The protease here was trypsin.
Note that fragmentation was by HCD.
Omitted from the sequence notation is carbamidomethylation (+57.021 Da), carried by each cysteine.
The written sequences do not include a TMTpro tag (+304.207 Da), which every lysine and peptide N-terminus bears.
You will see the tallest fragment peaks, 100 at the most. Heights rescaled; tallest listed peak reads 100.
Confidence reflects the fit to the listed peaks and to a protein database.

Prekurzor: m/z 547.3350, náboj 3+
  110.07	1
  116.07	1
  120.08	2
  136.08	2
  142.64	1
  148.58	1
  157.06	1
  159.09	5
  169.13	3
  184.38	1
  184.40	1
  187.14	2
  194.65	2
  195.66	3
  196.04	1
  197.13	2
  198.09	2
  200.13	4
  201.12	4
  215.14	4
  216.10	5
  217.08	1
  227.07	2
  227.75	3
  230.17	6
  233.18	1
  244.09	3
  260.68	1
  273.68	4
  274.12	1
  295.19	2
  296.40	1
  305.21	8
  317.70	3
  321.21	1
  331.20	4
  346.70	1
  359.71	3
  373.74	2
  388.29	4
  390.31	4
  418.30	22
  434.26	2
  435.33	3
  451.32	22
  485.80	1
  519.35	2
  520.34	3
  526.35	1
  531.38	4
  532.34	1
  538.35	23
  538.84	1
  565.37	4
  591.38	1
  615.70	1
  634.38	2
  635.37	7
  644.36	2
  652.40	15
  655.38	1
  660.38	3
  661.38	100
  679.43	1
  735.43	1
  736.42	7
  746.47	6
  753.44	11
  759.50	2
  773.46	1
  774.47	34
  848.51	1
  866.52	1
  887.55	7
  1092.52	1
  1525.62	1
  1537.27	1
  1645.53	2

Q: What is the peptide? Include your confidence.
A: LQDILTNSK
Estimated probability: 99%

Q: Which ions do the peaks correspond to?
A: internal LT-CO at 187.14, internal LT-H2O at 197.13, internal TN-H2O at 198.09, internal LT at 215.14, internal TN at 216.10, internal QD at 244.09, y2-H2O++ at 260.68, intact tag at 305.21, y3-H2O++ at 317.70, a1 at 390.31, b1 at 418.30, y1 at 451.32, y2-H2O at 520.34, y2 at 538.35, y3-H2O at 634.38, y3-NH3 at 635.37, b3-NH3 at 644.36, y3 at 652.40, b3 at 661.38, y4-H2O at 735.43, y4-NH3 at 736.42, a4 at 746.47, y4 at 753.44, b4 at 774.47, y5-H2O at 848.51, y5 at 866.52, b5 at 887.55

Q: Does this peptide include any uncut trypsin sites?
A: No, none.

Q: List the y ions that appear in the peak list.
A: y1, y2, y3, y4 and y5.

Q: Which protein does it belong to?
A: GRIP1-associated protein 1 (GRIPAP1, Q4V328), residues 632 to 640.